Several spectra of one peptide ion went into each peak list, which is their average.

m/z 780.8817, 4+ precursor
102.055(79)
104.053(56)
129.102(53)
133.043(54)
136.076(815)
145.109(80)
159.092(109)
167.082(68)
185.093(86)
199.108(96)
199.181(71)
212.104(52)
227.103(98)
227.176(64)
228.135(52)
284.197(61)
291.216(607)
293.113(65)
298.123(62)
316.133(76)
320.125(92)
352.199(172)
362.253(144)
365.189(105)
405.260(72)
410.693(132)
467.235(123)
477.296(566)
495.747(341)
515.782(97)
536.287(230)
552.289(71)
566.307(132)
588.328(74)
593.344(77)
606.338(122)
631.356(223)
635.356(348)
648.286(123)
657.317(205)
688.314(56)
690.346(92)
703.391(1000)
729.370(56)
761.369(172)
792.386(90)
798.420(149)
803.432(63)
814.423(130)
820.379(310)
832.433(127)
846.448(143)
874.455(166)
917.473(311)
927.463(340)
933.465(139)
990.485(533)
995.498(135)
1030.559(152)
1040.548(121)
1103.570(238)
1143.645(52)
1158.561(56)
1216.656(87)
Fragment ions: {"102.06": "imm. E", "133.04": "imm. C(cam)", "136.08": "imm. Y", "145.11": "cleaved tag", "159.09": "imm. W", "199.11": "internal TP", "199.18": "internal II-CO", "227.10": "internal EP", "227.18": "internal II", "284.20": "internal IGI", "291.22": "y1", "293.11": "internal YE", "298.12": "internal EW-H2O", "316.13": "internal EW", "352.20": "y4^2+", "477.30": "y2", "588.33": "y3-H2O", "606.34": "y3", "657.32": "b5", "688.31": "y9^2+", "703.39": "y4", "792.39": "a6", "814.42": "y5-H2O", "820.38": "b6", "832.43": "y5", "933.47": "b7", "990.49": "b8", "995.50": "y6", "1103.57": "b9", "1158.56": "y7", "1216.66": "b10"}
Top hit: [iTRAQ4plex]-GTPPC[Carbamidomethyl]YIGIILGTGSNGC[Carbamidomethyl]YYEPEWK[iTRAQ4plex]
Match confidence: confident
Modified residues: an iTRAQ 4-plex tag on the N-terminus, carbamidomethylation on C5, carbamidomethylation on C18 and an iTRAQ 4-plex tag on K25; Molecular formula: C136[13C]6H210N32[15N]2O41S2; Calculated monoisotopic mass: 3119.4976 Da; Share of listed intensity explained: 59%; Backbone bonds with an ion: 14 of 24; Residues the ladder does not order: G1-C5, L11-N16, G17-C18

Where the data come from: The sample analysed here came from Plasmodium falciparum. Fragmentation used: HCD.